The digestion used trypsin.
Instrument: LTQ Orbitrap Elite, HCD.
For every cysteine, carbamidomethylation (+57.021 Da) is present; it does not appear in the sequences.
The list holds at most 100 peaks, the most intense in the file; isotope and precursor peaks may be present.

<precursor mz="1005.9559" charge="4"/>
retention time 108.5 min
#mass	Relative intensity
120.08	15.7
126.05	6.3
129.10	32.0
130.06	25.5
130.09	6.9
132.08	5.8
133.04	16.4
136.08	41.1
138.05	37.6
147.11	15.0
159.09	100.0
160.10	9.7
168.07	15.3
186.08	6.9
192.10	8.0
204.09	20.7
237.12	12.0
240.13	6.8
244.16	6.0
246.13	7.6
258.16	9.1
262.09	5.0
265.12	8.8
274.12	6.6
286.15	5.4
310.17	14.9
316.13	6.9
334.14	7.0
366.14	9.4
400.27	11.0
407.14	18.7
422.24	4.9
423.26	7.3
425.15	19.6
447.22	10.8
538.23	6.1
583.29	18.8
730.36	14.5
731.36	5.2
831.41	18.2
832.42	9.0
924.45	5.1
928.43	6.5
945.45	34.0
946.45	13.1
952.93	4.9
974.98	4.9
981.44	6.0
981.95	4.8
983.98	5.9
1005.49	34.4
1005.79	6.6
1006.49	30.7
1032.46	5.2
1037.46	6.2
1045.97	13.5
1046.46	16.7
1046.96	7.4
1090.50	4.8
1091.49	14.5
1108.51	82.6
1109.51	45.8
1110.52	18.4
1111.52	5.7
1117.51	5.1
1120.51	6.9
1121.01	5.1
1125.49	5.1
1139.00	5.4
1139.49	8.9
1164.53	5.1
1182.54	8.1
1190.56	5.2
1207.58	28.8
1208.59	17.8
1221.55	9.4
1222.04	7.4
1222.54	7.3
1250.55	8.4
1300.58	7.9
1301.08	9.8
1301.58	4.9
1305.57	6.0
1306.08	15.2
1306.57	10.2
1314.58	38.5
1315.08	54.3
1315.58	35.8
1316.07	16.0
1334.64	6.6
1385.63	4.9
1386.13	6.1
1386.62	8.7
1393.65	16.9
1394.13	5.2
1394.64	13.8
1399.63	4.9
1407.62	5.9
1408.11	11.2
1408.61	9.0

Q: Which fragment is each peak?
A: y1 +K = 147.11; y2 +Y = 310.17; y3 +I = 423.26; y4 +C = 583.29; y5 +F = 730.36; y6 +T = 831.41; y7 +N = 945.45; y8 +Y = 1108.51; y9 +V = 1207.58; y10 +W = 1393.65; y21^2 = 1300.58; b2 +YT = 265.12; b3 +C = 425.15; b4 +L = 538.23; b11 = 1334.64; b19^2 = 1120.51; b21^2 +SD = 1221.55; b23^2 +GE = 1314.58; b24^2 +W = 1407.62; y1-H2O = 129.10; y1-NH3 = 130.09; y7-NH3 = 928.43; y8-H2O = 1090.50; y8-NH3 = 1091.49; y9-NH3 = 1190.56; b3-H2O = 407.14; b16-NH3^2 = 924.45; b17-NH3^2 = 974.98; b23-H2O^2 = 1305.57; b23-NH3^2 = 1306.08; a2 = 237.12; int(CL-CO) = 246.13; int(TC) = 262.09; int(CL) = 274.12; int(WV) = 286.15; int(EW) = 316.13; imm(F) = 120.08; imm(C(cam)) = 133.04; imm(Y) = 136.08; imm(W) = 159.09; imm(W) isotope = 160.10; y5 isotope = 731.36; y6 isotope = 832.42; y7 isotope = 946.45; y8 isotope = 1109.51; y8 2nd isotope = 1110.52; y8 3rd isotope = 1111.52; b19^2 isotope = 1121.01; y9 isotope = 1208.59; y21^2 isotope = 1301.08; y21^2 2nd isotope = 1301.58; b23-NH3^2 isotope = 1306.57; b23^2 isotope = 1315.08; b23^2 2nd isotope = 1315.58; b23^2 3rd isotope = 1316.07; b24^2 isotope = 1408.11; b24^2 2nd isotope = 1408.61

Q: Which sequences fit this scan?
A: YTCLPGYVRSHSTQTLTCNSDGEWVYNTFCIYK
Conf.: near certain, 99%

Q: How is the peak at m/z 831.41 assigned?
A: The ion y6 gives the peak at m/z 831.41; it corresponds to the last 6 residues (TFCIYK), charge 1+.